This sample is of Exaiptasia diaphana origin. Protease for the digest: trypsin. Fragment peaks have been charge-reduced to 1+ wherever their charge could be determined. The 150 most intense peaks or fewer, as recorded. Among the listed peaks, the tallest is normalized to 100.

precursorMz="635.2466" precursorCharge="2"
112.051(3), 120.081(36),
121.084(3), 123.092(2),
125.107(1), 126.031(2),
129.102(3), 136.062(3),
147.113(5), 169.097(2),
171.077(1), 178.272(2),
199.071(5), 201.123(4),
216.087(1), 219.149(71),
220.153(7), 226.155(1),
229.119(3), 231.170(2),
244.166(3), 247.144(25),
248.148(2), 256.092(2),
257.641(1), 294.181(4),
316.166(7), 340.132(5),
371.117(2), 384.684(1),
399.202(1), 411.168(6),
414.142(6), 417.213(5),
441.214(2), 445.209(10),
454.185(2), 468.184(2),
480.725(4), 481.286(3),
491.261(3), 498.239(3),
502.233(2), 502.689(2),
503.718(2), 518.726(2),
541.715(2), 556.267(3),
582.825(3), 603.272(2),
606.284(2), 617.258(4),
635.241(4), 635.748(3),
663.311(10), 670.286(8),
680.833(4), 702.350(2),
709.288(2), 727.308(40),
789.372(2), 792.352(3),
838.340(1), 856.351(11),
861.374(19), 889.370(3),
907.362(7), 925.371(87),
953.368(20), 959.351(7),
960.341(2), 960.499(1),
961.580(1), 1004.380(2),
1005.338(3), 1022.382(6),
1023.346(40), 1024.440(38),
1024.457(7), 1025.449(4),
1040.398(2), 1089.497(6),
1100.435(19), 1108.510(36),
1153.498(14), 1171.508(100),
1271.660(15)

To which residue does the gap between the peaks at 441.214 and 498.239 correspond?
The separation is 57.025, consistent with glycine (G) at residue mass 57.021.

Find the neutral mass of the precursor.
1268.479 Da, calculated as (m/z − 1.00728) × 2.

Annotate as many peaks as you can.
  147.113 y1+ +K
  294.181 y2+ +F
  441.214 y3+ +M(ox)
  498.239 y4+ +G
  670.286 y6+ +DG
  727.308 y7+ +G
  856.351 y8+ +E
  1023.346 y9+ +S(ph)
  247.144 b2+ +FV
  414.142 b3+ +S(ph)
  129.102 y1-H2O+
  491.261 y5-CH4SO+
  606.284 y6-CH4SO+
  663.311 y7-CH4SO+
  792.352 y8-CH4SO+
  838.340 y8-H2O+
  925.371 y9-H3PO4+
  959.351 y9-CH4SO+
  1005.338 y9-H2O+
  1024.440 y10-H3PO4+
  316.166 b3-H3PO4+
  445.209 b4-H3PO4+
  502.233 b5-H3PO4+
  617.258 b6-H3PO4+
  219.149 a2+
  120.081 imm(F)
  121.084 imm(F) iso1
  220.153 a2+ iso1
  248.148 b2+ iso1
  1025.449 y10-H3PO4+ iso1

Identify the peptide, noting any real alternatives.
#1 FVS(ph)EGDGGM(ox)FK (confidence 99%)

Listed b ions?
b2 and b3.

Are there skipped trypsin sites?
There are none.